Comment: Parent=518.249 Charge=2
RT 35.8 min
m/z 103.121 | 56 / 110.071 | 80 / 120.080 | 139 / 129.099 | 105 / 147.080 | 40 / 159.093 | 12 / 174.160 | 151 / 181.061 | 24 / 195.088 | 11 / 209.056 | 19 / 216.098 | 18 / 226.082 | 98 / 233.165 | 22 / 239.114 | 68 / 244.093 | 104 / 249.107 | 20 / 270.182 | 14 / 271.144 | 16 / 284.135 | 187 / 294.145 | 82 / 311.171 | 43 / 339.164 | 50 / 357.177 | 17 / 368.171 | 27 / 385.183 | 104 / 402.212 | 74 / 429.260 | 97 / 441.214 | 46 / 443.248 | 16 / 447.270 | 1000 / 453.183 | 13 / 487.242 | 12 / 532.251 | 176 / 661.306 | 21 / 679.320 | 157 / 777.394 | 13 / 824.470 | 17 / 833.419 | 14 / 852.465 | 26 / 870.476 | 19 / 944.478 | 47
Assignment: ENLFFTHQ (confidence 0.99)
PTMs: none; Formula: C48H66N12O14; Theoretical neutral mass: 1034.4821 Da; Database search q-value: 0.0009; Order taken from the database: E1-N2, H7-Q8
Fragment annotation: 284.135: y2 | 532.251: y4 | 679.320: y5 | 120.080: imm. F | 244.093: b2 | 385.183: y3 | 226.082: b2-H2O | 110.071: imm. H | 339.164: b3-H2O | 661.306: y5-H2O | 216.098: a2 | 357.177: b3

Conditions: The protease used was trypsin.